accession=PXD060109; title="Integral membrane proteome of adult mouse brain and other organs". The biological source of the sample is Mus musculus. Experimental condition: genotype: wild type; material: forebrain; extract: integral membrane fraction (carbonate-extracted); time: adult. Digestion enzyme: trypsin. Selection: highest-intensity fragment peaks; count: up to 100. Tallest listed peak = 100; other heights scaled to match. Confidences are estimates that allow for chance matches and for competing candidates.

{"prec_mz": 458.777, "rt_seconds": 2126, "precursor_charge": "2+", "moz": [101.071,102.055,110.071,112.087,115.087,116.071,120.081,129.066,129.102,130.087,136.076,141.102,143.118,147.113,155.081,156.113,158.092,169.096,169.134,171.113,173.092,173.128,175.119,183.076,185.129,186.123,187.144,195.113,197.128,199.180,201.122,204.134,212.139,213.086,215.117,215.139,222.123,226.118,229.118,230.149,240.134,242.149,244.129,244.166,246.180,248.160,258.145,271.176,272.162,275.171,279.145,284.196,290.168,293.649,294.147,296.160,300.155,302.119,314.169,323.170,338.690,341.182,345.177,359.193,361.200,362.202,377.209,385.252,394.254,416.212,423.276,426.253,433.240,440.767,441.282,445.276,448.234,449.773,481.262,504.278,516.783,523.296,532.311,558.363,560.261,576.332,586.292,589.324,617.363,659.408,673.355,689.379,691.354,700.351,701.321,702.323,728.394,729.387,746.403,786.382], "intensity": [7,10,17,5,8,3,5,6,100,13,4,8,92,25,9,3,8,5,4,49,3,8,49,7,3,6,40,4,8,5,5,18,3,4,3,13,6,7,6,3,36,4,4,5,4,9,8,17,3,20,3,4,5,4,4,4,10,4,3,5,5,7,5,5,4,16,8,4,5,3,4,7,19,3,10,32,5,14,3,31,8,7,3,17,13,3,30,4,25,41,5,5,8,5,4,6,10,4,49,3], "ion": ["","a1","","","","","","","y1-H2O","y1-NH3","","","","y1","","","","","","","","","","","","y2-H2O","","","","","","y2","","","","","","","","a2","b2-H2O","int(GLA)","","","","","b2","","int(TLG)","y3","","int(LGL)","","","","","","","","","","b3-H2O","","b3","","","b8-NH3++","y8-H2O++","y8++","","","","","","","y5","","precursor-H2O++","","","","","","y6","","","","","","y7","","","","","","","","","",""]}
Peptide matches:
1. EKTLGLAGK	99%
PTMs: none
Molecular formula: C40H73N11O13
Theoretical neutral mass: 915.5389 Da
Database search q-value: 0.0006
Protein match: Metabotropic glycine receptor (Gpr158, Q8C419)
Organism: Mus musculus
Measured neutral mass: 915.539 Da
Probable co-eluting peptide: AVELAANTK (2+, m/z 458.76): b2 171.113, y2 248.160, b3 300.155, y3 362.202, y4 433.240, y5 504.278, y6 617.363, y7 746.403